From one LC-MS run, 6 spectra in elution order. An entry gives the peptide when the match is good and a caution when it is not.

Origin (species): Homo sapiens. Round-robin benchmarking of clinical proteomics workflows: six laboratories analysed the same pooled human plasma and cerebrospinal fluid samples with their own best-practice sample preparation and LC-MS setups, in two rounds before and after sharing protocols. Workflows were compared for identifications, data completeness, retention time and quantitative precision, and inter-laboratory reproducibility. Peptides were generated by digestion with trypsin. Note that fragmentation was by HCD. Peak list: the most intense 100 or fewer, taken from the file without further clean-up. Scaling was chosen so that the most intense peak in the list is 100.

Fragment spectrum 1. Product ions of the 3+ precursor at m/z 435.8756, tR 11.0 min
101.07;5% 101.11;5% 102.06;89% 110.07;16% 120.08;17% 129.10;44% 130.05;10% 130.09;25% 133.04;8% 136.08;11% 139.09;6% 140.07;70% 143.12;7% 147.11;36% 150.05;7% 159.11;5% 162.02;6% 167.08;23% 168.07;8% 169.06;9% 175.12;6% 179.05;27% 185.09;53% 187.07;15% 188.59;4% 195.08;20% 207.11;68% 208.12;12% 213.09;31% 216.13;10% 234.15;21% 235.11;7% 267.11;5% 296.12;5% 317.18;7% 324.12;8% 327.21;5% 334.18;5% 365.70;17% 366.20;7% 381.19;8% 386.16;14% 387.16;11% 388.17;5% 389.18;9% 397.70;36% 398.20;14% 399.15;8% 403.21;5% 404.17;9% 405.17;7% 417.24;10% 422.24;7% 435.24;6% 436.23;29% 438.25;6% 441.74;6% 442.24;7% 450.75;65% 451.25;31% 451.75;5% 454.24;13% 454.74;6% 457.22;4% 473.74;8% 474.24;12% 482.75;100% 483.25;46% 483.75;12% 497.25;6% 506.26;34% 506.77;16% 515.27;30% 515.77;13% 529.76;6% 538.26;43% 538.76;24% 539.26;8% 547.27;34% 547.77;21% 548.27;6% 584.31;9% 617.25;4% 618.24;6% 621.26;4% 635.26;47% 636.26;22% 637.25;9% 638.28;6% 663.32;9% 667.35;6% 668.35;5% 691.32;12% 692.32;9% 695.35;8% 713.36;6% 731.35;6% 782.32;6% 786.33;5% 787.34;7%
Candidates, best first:
1) ET(-h2o)EGLRQEM(ox)SK [weak]
2) E(-h2o)TEGLRQEM(ox)SK [very weak]
Positional isomers that this scan does not fully resolve.
Fragment matches, taking the likeliest candidate:
101.07  imm(Q)
101.11  imm(K)
102.06  a1
129.10  y1-H2O
130.09  y1-NH3
147.11  y1
169.06  EG-H2O internal
185.09  a2
187.07  EG internal
195.08  b2-H2O
213.09  b2
216.13  y2-H2O
234.15  y2
317.18  y3-CH4SO
324.12  b3-H2O
327.21  GLR internal
365.70  y6-CH4SO++
366.20  y6-CH4SO++ 13C
389.18  y6-NH3++
397.70  y6++
398.20  y6++ 13C
399.15  b4
422.24  y7-CH4SO++
450.75  y8-CH4SO++
451.25  y8-CH4SO++ 13C
451.75  y8-CH4SO++ 13C2
454.24  y7++
454.74  y7++ 13C
473.74  y8-H2O++
474.24  y8-NH3++
482.75  y8++
483.25  y8++ 13C
483.75  y8++ 13C2
515.27  y9-CH4SO++
515.77  y9-CH4SO++ 13C
538.26  y9-H2O++
538.76  y9-H2O++ 13C
547.27  y9++
547.77  y9++ 13C
548.27  y9++ 13C2
621.26  y5-NH3
638.28  y5

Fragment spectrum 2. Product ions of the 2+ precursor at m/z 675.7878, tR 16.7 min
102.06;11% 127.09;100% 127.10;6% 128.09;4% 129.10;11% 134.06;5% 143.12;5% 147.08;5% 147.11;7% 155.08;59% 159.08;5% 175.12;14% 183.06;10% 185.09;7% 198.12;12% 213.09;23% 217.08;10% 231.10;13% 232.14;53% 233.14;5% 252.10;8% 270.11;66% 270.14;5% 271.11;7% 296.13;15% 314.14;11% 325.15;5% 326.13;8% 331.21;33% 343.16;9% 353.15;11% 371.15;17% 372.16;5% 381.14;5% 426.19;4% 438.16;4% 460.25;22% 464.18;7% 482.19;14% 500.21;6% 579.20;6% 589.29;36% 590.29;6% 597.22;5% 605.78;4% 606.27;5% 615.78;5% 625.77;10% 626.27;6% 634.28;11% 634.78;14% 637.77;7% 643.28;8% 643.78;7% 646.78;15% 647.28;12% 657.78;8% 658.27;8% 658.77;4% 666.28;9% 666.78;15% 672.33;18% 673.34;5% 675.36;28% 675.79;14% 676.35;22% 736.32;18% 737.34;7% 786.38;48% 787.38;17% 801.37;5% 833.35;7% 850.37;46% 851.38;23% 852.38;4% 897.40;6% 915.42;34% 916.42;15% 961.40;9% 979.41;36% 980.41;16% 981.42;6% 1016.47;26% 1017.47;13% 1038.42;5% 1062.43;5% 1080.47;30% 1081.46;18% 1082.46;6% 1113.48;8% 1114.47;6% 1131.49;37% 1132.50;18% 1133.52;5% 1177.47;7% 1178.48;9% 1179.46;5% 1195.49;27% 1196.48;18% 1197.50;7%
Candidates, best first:
1) GPDTENM(ox)EEVGR via the M+1 peak [very strong]
Mods: oxidation on M7
Fragment matches:
102.06  imm(E)
127.09  a2
128.09  a2 13C
155.08  b2
175.12  y1
185.09  PD-CO internal
213.09  PD internal
217.08  DT internal
231.10  TE internal
232.14  y2
233.14  y2 13C
252.10  b3-H2O
270.11  b3
271.11  b3 13C
296.13  PDT-H2O internal
314.14  PDT internal
331.21  y3
343.16  a4
353.15  b4-H2O
371.15  b4
372.16  b4 13C
460.25  y4
482.19  b5-H2O
500.21  b5
589.29  y5
590.29  y5 13C
597.22  b6-NH3
637.77  y11-H2O++
643.28  prec-CH4SO++
643.78  prec-CH4SO++ 13C
646.78  y11++
647.28  y11++ 13C
666.28  prec-H2O++
666.78  prec-H2O++ 13C
736.32  y6
786.38  y7-CH4SO
787.38  y7-CH4SO 13C
833.35  y7-NH3
850.37  y7
851.38  y7 13C
852.38  y7 13C2
915.42  y8-CH4SO
916.42  y8-CH4SO 13C
961.40  y8-H2O
979.41  y8
980.41  y8 13C
981.42  y8 13C2
1016.47  y9-CH4SO
1017.47  y9-CH4SO 13C
1080.47  y9
1081.46  y9 13C
1082.46  y9 13C2
1131.49  y10-CH4SO
1132.50  y10-CH4SO 13C
1133.52  y10-CH4SO 13C2
1177.47  y10-H2O
1178.48  y10-NH3
1195.49  y10

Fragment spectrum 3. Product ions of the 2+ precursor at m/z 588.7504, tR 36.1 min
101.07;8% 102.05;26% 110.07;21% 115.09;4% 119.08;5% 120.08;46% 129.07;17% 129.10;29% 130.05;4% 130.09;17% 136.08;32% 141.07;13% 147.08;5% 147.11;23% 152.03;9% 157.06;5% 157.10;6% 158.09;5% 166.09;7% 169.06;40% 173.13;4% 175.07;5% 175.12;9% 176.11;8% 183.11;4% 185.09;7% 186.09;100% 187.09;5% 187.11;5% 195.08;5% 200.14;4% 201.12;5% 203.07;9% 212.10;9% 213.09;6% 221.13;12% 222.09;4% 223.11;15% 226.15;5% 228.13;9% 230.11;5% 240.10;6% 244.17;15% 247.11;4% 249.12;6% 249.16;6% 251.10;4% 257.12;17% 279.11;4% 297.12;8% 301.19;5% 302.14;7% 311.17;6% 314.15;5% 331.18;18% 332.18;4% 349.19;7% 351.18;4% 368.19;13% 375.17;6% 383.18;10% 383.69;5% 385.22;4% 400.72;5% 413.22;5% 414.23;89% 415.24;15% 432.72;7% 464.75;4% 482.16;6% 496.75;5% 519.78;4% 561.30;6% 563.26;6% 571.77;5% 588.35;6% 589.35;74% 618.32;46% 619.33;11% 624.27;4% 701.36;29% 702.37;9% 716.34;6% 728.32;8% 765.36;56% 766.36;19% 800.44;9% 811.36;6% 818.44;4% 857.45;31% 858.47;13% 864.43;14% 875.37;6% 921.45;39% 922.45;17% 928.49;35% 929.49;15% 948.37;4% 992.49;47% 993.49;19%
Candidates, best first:
1) SDVM(ox)YTDW(ox)K [weak]
Fragment matches:
129.10  y1-H2O
130.09  y1-NH3
136.08  imm(Y)
147.11  y1
175.07  a2
203.07  b2
302.14  b3
331.18  y2-H2O
332.18  y2-H2O 13C
349.19  y2
728.32  y5
811.36  y6-CH4SO
875.37  y6

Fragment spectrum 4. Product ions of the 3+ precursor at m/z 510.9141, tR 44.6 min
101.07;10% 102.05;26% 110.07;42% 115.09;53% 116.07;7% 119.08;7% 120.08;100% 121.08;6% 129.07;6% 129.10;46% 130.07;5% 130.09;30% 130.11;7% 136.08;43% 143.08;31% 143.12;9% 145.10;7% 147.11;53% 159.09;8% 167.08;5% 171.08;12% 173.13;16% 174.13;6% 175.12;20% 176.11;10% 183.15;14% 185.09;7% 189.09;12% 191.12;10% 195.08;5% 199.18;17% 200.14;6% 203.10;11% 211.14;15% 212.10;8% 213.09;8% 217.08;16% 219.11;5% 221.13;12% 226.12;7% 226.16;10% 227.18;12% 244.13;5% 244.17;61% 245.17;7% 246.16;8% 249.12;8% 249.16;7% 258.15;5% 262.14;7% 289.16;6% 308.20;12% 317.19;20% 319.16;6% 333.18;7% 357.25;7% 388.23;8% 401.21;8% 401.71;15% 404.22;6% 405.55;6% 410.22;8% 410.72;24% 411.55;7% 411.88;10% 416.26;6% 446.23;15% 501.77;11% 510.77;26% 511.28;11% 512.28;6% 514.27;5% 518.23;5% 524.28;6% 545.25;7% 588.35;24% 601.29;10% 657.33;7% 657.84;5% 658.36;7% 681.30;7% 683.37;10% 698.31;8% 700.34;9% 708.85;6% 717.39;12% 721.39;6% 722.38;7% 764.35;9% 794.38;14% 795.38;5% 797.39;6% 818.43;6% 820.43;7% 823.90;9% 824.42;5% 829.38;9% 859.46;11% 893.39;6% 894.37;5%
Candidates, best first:
1) TDPPIIEGNM(ox)EAAR via the M+1 peak [strong]
Mods: oxidation on M10
Fragment matches:
102.05  imm(E)
175.12  y1
189.09  a2
217.08  b2
246.16  y2
317.19  y3
446.23  y4
524.28  b5
657.33  y12++
657.84  y12++ 13C
700.34  y7-CH4SO
764.35  y7
829.38  y8-CH4SO
893.39  y8

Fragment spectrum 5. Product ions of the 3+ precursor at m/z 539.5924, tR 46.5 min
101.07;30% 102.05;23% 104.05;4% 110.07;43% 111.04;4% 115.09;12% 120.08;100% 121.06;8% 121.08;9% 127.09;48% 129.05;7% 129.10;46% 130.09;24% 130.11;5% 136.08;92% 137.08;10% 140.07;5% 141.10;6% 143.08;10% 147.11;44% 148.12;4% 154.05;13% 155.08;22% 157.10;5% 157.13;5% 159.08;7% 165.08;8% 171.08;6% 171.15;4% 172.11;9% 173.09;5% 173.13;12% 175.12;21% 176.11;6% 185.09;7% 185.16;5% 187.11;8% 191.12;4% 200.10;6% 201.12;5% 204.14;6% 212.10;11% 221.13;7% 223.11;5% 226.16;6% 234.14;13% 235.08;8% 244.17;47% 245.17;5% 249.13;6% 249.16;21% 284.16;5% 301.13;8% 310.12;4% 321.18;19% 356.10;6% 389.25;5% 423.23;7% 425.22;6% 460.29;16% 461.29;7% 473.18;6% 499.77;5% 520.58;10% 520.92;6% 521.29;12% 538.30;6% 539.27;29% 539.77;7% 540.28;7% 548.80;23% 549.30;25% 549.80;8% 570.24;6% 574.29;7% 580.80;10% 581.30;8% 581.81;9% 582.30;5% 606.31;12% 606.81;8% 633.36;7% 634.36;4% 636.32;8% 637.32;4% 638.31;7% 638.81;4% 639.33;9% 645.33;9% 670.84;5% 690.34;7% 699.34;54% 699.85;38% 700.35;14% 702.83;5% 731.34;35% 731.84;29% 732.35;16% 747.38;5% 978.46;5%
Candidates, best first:
1) GPGEDFRM(ox)ATLYSR via the M+1 peak [very weak]
Fragment matches:
102.05  imm(E)
104.05  imm(M)
120.08  imm(F)
121.08  imm(F) 13C
127.09  a2
136.08  imm(Y)
137.08  imm(Y) 13C
155.08  b2
175.12  y1
212.10  b3
425.22  y3
548.80  y9-CH4SO++
549.30  y9-CH4SO++ 13C
549.80  y9-CH4SO++ 13C2
580.80  y9++
581.30  y9++ 13C
581.81  y9++ 13C2
582.30  y9++ 13C3
606.31  y10-CH4SO++
606.81  y10-CH4SO++ 13C
638.31  y10++
670.84  y11-CH4SO++
699.34  y12-CH4SO++
699.85  y12-CH4SO++ 13C
700.35  y12-CH4SO++ 13C2
702.83  y11++
731.34  y12++
731.84  y12++ 13C
732.35  y12++ 13C2

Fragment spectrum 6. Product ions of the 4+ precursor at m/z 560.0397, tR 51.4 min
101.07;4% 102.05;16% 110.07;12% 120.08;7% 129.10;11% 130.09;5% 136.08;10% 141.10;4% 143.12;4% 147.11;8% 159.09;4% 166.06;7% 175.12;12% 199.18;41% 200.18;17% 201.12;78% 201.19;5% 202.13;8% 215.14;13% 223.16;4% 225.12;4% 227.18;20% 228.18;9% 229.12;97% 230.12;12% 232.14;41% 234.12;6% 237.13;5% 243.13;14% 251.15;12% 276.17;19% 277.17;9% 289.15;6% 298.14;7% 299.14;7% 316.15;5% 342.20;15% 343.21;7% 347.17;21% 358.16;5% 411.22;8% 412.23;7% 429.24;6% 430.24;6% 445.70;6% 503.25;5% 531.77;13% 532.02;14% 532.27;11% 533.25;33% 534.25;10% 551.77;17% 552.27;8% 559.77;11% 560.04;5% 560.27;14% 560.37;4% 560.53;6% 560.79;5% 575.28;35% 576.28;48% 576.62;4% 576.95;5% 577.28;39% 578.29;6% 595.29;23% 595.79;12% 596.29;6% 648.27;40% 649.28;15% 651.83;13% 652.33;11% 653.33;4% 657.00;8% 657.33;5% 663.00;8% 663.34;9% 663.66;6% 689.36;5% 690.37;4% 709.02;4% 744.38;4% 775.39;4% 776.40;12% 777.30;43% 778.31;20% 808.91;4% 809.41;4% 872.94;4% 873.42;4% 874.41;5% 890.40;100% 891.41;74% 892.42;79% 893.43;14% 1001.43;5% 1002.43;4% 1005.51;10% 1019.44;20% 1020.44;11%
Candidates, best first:
1) LHELQEK(cam)LSPLGEEMRDR [weak]
Fragment matches:
101.07  imm(Q)
102.05  imm(E)
110.07  imm(H)
175.12  y1
223.16  a2
251.15  b2
289.15  y4++
503.25  y8++
531.77  y17++++
532.02  y17++++ 13C
532.27  y17++++ 13C2
551.77  y9++
552.27  y9++ 13C
560.04  prec++++
595.29  y10++
595.79  y10++ 13C
596.29  y10++ 13C2
651.83  y11++
652.33  y11++ 13C
663.00  y16+++
663.34  y16+++ 13C
744.38  y12++
808.91  y13++
809.41  y13++ 13C
872.94  y14++